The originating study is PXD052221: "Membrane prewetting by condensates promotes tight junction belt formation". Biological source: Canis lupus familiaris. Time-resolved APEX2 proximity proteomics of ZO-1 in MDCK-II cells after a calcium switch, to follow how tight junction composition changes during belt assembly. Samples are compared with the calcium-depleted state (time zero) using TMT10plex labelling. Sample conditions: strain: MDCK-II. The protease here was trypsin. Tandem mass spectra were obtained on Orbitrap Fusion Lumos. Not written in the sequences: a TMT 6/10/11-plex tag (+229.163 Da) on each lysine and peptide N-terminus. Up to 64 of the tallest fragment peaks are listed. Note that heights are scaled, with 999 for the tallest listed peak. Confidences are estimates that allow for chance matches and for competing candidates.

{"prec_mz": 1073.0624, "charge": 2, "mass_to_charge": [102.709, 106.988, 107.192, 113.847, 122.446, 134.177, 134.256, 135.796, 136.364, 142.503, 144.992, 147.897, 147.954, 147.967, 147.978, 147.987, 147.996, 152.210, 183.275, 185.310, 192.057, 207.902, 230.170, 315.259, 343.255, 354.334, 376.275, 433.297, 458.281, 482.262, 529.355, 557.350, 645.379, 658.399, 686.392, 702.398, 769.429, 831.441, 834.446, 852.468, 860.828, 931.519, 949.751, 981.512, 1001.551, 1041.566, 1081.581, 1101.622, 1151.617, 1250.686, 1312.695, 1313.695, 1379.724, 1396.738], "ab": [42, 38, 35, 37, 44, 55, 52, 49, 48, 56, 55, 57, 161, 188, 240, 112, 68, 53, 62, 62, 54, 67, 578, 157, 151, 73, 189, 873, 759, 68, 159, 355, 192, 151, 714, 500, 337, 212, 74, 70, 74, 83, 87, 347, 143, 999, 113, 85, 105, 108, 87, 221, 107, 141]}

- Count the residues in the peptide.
  The peptide is 16 residues long.

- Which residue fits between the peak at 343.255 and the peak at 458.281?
  Between the peaks lies a gap of 115.026, matching aspartate (D), for which the residue mass is 115.027.

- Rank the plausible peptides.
  1) LDVEM[Oxidation]PDVAVEGPDGK [99%]

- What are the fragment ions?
  230.170 [cleaved tag]; 315.259 [a1]; 343.255 [b1]; 376.275 [y1]; 433.297 [y2]; 458.281 [b2]; 482.262 [int. PDVAV]; 529.355 [a3]; 557.350 [b3]; 645.379 [y4]; 658.399 [a4]; 686.392 [b4]; 702.398 [y5]; 769.429 [b5-64]; 831.441 [y6]; 981.512 [b7-64]; 1001.551 [y8]; 1151.617 [b9-64]; 1250.686 [b10-64]; 1312.695 [y11]; 1379.724 [b11-64]

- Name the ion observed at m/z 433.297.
  It is y2 at m/z 433.297: the last 2 residues (GK), charge 1+.

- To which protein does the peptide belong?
  AHNAK nucleoprotein (AHNAK, A0A8C0MJ24), residues 2601 to 2616.